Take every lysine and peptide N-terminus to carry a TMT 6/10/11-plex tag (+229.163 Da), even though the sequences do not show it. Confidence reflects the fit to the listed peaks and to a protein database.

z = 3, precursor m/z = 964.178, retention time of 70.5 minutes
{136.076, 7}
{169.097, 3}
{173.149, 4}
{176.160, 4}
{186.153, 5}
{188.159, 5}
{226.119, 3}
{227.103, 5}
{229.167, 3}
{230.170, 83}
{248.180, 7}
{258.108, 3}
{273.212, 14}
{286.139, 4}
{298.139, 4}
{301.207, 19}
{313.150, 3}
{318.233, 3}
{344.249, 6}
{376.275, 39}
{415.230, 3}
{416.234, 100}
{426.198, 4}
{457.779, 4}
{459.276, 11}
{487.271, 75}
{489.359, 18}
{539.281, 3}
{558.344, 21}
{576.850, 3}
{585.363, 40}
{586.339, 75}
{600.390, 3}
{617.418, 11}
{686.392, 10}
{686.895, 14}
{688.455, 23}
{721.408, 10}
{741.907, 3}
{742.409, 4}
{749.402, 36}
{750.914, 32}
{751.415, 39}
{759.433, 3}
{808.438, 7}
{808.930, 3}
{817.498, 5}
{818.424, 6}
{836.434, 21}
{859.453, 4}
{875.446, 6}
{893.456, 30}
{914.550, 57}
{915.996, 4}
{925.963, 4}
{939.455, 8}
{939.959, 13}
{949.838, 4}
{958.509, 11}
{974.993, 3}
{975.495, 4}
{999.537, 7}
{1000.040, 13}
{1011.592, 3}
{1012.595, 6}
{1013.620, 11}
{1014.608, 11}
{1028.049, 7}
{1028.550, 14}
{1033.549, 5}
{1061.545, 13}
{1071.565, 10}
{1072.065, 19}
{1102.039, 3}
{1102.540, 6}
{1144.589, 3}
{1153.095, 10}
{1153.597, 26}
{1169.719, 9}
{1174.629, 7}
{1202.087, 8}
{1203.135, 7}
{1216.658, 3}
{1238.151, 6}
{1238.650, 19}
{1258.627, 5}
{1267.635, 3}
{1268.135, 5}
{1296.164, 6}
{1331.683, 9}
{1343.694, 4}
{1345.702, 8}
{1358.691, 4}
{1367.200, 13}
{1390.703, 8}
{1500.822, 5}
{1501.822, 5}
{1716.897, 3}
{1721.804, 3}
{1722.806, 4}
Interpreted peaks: 376.275 (y1 +K), 489.359 (y2 +L), 617.418 (y3 +Q), 688.455 (y4 +A), 817.498 (y5 +E), 914.550 (y6 +P), 457.779 (y6(2+)), 1013.620 (y7 +V), 1169.719 (y8 +R), 585.363 (y8(2+)), 686.392 (y10(2+) +SD), 1500.822 (y11 +E), 750.914 (y11(2+)), 1716.897 (y13 +TD), 999.537 (y16(2+) +PAL), 1028.049 (y17(2+) +G), 1071.565 (y18(2+) +S), 1153.095 (y19(2+) +Y), 1238.151 (y21(2+) +AV), 301.207 (b1 +A), 416.234 (b2 +D), 487.271 (b3 +A), 586.339 (b4 +V), 749.402 (b5 +Y), 836.434 (b6 +S), 893.456 (b7 +G), 1061.545 (b9 +PA), 1174.629 (b10 +L), 1390.703 (b12 +TD), 1721.804 (b15 +ESD), 939.455 (b16(2+) +R), 1102.039 (b19(2+) +VPE), 600.390 (y3-NH3), 576.850 (y8-NH3(2+)), 741.907 (y11-H2O(2+)), 1144.589 (y19-NH3(2+)), 818.424 (b6-H2O), 875.446 (b7-H2O), 273.212 (a1), 459.276 (a3), 558.344 (a4), 721.408 (a5), 808.438 (a6), 1033.549 (a9), 958.509 (p-NH3(3+)), 169.097 (PA internal), 226.119 (GPA internal), 227.103 (PE internal), 286.139 (DAV internal), 298.139 (PEA internal), 313.150 (SGPA internal), 426.198 (PEAQ internal), 539.281 (PEAQL internal), 136.076 (imm. Y), 230.170 (whole tag), 686.895 (y10(2+)+i), 742.409 (y11-H2O(2+)+i), 751.415 (y11(2+)+i), 939.959 (b16(2+)+i), 1000.040 (y16(2+)+i), 1028.550 (y17(2+)+i), 1072.065 (y18(2+)+i), 1102.540 (b19(2+)+i), 1153.597 (y19(2+)+i), 1501.822 (y11+i), 1722.806 (b15+i)
Sequence: ADAVYSGPALTDESDRVPEAQLK (0.99)
Modified residues: only the fixed ones
Explained intensity: 85%
Bond coverage: 19 of 22
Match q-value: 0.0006
Organism: Drosophila melanogaster
Stretches of unproven order: P8-A9, T11-D12, S14-D15

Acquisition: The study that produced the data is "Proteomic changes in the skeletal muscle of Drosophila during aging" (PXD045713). Organism(s): Drosophila melanogaster. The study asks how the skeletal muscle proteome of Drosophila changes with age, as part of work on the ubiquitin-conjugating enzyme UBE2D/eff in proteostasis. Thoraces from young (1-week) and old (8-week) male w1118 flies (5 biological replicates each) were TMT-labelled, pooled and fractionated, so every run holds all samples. Conditions of this sample: run type: fraction series; strain: w1118; material: thorax (skeletal muscle), male; mixed conditions: age 1 week and 8 weeks; fraction: 7. Digestion enzyme: trypsin. Fragment spectra were generated by HCD and measured on Orbitrap Fusion.